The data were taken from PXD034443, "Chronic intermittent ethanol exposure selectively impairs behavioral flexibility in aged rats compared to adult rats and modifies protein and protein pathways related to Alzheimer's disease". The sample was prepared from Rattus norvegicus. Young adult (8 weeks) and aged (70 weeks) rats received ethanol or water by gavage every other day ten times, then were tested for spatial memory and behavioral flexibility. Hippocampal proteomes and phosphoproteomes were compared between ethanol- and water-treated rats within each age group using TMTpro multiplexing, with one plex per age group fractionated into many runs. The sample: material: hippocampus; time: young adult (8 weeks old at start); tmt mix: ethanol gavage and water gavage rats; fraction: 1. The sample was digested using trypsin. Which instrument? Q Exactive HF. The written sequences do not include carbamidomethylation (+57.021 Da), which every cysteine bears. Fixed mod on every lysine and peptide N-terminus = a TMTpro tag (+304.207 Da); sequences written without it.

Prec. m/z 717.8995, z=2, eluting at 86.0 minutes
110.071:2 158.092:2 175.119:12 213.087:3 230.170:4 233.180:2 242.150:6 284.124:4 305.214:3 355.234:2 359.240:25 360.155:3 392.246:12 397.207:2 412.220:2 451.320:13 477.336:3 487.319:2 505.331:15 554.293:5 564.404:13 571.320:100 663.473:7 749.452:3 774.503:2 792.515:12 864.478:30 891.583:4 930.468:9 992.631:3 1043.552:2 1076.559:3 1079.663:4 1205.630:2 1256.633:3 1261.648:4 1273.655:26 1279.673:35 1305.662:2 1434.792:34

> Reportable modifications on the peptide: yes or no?
No, none.

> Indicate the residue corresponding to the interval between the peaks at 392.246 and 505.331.
The separation is 113.085, consistent with leucine or isoleucine (L/I) at residue mass 113.084.

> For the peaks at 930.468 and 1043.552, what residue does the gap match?
The difference is 113.084, which corresponds to leucine or isoleucine (L/I), residue mass 113.084.

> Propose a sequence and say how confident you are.
SLPFDPDAIR
Posterior probability: 99%
Not ruled out: none

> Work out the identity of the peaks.
y1 = 175.119, y3 = 359.240, y5 = 571.320, y8 = 930.468, y9 = 1043.552, b1 = 392.246, b2 = 505.331, b4 = 749.452, b5 = 864.478, b7 = 1076.559, y1-NH3 = 158.092, y5-NH3 = 554.293, b2-H2O = 487.319, a2 = 477.336, parent = 1434.792, DP internal = 213.087, PDA internal = 284.124, PFD internal = 360.155, PDAI internal = 397.207, tag ion = 305.214